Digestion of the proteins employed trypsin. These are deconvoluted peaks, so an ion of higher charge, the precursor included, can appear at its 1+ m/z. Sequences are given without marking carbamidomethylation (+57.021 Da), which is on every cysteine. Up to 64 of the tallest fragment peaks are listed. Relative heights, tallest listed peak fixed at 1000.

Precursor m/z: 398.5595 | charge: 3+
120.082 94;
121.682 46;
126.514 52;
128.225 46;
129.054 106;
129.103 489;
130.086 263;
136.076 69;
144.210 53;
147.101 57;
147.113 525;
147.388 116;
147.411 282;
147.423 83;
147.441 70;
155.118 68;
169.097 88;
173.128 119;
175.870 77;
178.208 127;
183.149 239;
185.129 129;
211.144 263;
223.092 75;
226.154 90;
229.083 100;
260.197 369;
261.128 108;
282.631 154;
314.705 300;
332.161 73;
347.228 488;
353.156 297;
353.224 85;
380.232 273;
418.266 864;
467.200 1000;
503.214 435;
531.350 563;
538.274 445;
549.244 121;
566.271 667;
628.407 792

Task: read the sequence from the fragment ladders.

The neutral mass of the precursor (m/z 398.5595, 3+) is 1192.657 Da.

Beginning at water plus a proton (19.018), read the y ions from the C-terminus:
y1 147.113: +128.095 = K
y2 260.197: +113.084 = L/I
y3 347.228: +87.031 = S
y4 418.266: +71.038 = A
y5 531.350: +113.084 = L/I
y6 628.407: +97.057 = P
Subtract the last y ion from the whole peptide (MH+): 565.26 = residues left unassigned

The b ions, taken from the N-terminus, build up from a proton (1.007):
b? 353.156: +352.149 = residues left unassigned
b? 467.200: +114.044 = N
b? 566.271: +99.071 = V

What the steps support is [gap 352.149]NVPLASLK; they leave the rest open. Leu and Ile weigh the same, so both are written L.

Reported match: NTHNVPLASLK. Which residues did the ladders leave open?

352.149 = NTH (calculated 352.150)
Calculated mass 1192.656 Da; observed 1192.657 Da.

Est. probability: 99%
Identified fragments: y1-H2O = 129.10, y1-NH3 = 130.09, y1 = 147.11, int. PL-CO = 183.15, int. LA = 185.13, int. PL = 211.14, y2 = 260.20, y6 2+ = 314.71, b6 2+ = 332.16, y3 = 347.23, b3 = 353.16, y4 = 418.27, b4 = 467.20, y5 = 531.35, a5 = 538.27, b5-NH3 = 549.24, b5 = 566.27, y6 = 628.41